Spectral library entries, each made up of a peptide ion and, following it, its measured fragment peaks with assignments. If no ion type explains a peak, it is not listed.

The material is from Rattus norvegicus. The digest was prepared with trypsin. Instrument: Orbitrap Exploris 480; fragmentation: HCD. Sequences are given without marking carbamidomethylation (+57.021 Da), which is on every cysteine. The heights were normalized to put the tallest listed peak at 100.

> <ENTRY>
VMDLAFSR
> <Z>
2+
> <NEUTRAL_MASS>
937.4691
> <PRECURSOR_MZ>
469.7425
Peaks
x = 120.080 | i = 18 | ion = immonium F
x = 203.122 | i = 23 | ion = a2
x = 480.259 | i = 32 | ion = y4
x = 593.341 | i = 46 | ion = y5
x = 708.367 | i = 100 | ion = y6
x = 839.409 | i = 46 | ion = y7
END
Conf.: very strong

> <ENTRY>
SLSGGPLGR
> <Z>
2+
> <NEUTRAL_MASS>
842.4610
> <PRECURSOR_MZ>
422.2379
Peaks
x = 158.092 | i = 2 | ion = y1-NH3
x = 173.128 | i = 46 | ion = a2
x = 175.119 | i = 8 | ion = y1
x = 201.123 | i = 8 | ion = b2
x = 345.226 | i = 2 | ion = y3
x = 442.278 | i = 6 | ion = y4
x = 499.298 | i = 8 | ion = y5
x = 556.318 | i = 21 | ion = y6
x = 625.339 | i = 3 | ion = y7-H2O
x = 643.351 | i = 100 | ion = y7
END
Conf.: very strong